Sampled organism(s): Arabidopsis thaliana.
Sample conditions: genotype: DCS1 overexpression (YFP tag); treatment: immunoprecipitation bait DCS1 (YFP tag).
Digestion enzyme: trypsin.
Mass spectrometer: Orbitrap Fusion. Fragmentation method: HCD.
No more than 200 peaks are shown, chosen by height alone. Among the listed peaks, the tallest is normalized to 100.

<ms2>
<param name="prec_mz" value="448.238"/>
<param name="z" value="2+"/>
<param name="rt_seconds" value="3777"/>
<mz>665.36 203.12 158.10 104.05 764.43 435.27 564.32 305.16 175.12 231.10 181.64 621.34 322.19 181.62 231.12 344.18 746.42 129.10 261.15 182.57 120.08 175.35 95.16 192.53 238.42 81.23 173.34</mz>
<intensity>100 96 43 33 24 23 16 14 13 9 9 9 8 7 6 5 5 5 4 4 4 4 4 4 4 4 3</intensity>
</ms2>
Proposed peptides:
#1 MVTELFR 0.99
PTMs: none
Molecular formula: C40H66N10O11S
Calculated monoisotopic mass: 894.4633 Da
Intensity explained: 77%
Bonds covered: 6 of 6
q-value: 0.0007
Protein match: Protein CHLORORESPIRATORY REDUCTION 41, chloroplastic (CRR41, Q9C685)
Protein positions: 163-169
Measured neutral mass: 894.461 Da
Peak labels: 104.05 = imm. M, 120.08 = imm. F, 175.12 = y1, 203.12 = a2, 231.10 = internal TE, 231.12 = b2, 305.16 = y2-NH3, 322.19 = y2, 344.18 = internal TEL, 435.27 = y3, 564.32 = y4, 665.36 = y5, 746.42 = y6-H2O, 764.43 = y6